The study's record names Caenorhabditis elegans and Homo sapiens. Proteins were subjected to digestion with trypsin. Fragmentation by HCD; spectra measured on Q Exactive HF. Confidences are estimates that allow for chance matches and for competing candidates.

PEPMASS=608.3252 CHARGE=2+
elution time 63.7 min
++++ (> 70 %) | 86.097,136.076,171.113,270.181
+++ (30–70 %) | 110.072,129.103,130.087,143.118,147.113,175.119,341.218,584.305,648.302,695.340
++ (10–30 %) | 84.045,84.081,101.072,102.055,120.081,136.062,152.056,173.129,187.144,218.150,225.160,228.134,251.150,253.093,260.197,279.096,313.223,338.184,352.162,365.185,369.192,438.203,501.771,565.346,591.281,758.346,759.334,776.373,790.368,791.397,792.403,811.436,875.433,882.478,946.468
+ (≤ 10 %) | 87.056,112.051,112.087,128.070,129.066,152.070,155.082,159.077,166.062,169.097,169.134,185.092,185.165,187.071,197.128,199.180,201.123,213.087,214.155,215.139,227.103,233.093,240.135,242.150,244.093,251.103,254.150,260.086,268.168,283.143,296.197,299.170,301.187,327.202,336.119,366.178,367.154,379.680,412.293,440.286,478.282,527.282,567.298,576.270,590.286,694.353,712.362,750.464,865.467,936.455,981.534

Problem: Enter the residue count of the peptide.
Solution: It contains 12 residues.

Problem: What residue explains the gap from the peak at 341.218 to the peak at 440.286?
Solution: The gap amounts to 99.068; the matching residue is valine (V) at residue mass 99.068.

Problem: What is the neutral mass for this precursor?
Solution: Computed: 1214.636 Da. Method: (m/z − 1.00728) × 2.

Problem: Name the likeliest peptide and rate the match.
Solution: GLVAVQGPEM[Oxidation]AK
Confidence in the match: 99%

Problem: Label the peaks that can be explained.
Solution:
  84.045 immonium E-H2O
  84.081 immonium K-NH3
  86.097 immonium L/I
  101.072 immonium Q
  102.055 immonium E
  129.103 y1-H2O
  130.087 y1-NH3
  143.118 a2
  147.113 y1
  155.082 int GP
  171.113 b2
  201.123 y2-NH3
  218.150 y2
  227.103 int PE
  228.134 int VQ
  270.181 b3
  299.170 int AVQ
  301.187 y3-CH4SO
  313.223 a4
  341.218 b4
  365.185 y3
  379.680 y7-H2O++
  412.293 a5
  440.286 b5
  527.282 y5-CH4SO
  584.305 y6-CH4SO
  591.281 y5
  648.302 y6
  712.362 y7-CH4SO
  758.346 y7-H2O
  759.334 y7-NH3
  811.436 y8-CH4SO
  875.433 y8
  946.468 y9
  981.534 y10-CH4SO

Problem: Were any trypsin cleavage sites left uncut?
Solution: Missed cleavages: none.

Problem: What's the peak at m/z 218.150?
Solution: The ion at m/z 218.150 is y2, corresponding to the last 2 residues (AK), charge 1+.

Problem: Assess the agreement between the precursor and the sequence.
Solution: Computed m/z 608.3237, giving +2.4 ppm error.

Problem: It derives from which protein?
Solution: Aminomethyltransferase (gcst-1, Q22968, Caenorhabditis elegans), residues 172 to 183.